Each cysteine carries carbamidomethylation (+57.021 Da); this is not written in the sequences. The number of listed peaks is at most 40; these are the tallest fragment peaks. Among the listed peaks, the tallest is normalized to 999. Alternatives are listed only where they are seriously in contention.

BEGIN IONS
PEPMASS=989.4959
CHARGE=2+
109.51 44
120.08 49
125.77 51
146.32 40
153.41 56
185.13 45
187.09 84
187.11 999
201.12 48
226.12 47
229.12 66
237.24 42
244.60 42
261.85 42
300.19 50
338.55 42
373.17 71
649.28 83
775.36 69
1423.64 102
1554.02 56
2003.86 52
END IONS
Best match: M[+15.9949]TGPATTVFEGSIDLAALPA
Match confidence: uncertain, 60%
Assignments:
187.11  y2
1423.64  b14
373.17  int. GSID
775.36  b8
229.12  int. ID
300.19  y3
120.08  immonium F
201.12  int. TV
226.12  int. GPA
185.13  int. LA

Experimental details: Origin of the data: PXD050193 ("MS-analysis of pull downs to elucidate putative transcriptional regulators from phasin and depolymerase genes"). Taxonomy: Cupriavidus necator H16. Conditions of this sample: strain: Re2058/pCB113 (derived from H16); material: promoter pull-down eluate from crude protein extract; medium: mineral salts medium with canola oil and urea; treatment: promoter DNA pull-down. Cleavage enzyme: trypsin. Acquired on Q Exactive HF. Peaks come from MaxQuant's processed lists, in which most multiply charged fragments are given as 1+.